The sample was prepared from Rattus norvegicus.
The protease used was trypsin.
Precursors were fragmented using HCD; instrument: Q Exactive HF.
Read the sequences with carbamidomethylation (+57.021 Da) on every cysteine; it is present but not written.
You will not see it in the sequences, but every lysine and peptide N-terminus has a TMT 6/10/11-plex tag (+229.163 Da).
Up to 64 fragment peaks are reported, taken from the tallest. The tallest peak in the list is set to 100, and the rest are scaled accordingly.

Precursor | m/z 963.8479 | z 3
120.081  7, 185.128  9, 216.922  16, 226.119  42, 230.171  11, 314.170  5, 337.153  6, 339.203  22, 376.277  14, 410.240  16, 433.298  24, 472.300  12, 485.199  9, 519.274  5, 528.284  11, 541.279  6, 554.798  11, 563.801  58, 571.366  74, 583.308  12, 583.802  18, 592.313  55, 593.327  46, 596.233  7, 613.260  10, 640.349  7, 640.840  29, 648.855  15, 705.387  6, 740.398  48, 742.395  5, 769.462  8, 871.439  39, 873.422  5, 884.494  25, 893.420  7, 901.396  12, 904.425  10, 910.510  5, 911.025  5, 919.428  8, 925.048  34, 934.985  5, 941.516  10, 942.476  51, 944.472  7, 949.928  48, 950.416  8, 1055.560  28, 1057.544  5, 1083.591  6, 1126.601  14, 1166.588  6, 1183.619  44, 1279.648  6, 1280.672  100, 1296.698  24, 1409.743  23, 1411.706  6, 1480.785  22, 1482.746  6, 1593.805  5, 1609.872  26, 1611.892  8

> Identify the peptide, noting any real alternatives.
LEVPTDGNAGLLAEPQIAMFCGK
Confidence in the match: 0.99

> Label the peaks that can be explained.
| m/z | ion |
|---|---|
| 120.08 | immonium F |
| 185.13 | LA internal |
| 226.12 | PQ internal |
| 230.17 | intact tag |
| 314.17 | LAE internal |
| 339.20 | PQI internal |
| 376.28 | y1 |
| 410.24 | PQIA internal |
| 433.30 | y2 |
| 472.30 | b2 |
| 485.20 | PTDGN internal |
| 528.28 | y7++ |
| 541.28 | PQIAM internal |
| 571.37 | b3 |
| 583.80 | y8-NH3++ |
| 592.31 | y8++ |
| 593.33 | y3 |
| 640.84 | y9++ |
| 740.40 | y4 |
| 769.46 | b5 |
| 871.44 | y5 |
| 884.49 | b6 |
| 941.52 | b7 |
| 942.48 | y6 |
| 1055.56 | b8 |
| 1126.60 | b9 |
| 1166.59 | b10-NH3 |
| 1183.62 | b10 |
| 1280.67 | y9 |
| 1296.70 | b11 |
| 1609.87 | b14 |